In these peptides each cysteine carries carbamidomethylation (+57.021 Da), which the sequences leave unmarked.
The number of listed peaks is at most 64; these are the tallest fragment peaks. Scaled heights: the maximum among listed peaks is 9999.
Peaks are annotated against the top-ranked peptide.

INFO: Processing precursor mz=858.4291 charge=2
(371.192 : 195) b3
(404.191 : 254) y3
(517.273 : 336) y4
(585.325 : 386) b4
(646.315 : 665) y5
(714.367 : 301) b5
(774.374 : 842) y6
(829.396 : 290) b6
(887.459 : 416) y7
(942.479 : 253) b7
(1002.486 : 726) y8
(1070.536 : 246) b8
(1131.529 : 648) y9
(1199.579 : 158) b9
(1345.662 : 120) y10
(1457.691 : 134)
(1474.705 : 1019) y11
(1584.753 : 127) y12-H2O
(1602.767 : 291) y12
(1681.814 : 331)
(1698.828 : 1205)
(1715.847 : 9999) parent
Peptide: LQEK[hydroxyisobutyryl]EDLQELNDR
P(correct): 0.90
PTMs: hydroxyisobutyrylation on K4
Molecular formula: C71H118N20O29
Precursor error: +3.7 ppm
Share of listed intensity explained: 91%
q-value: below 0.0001
From protein: Prelamin-A/C (Lmna, P48678)
Order not shown by the fragments: N11-R13

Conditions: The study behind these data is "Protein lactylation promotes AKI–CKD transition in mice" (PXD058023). Sample from Mus musculus. Sample details: material: kidney. Enzymatic digestion was performed using trypsin. Analysis was carried out on timsTOF Pro. Charge deconvolution was applied to those fragments whose charge was readable.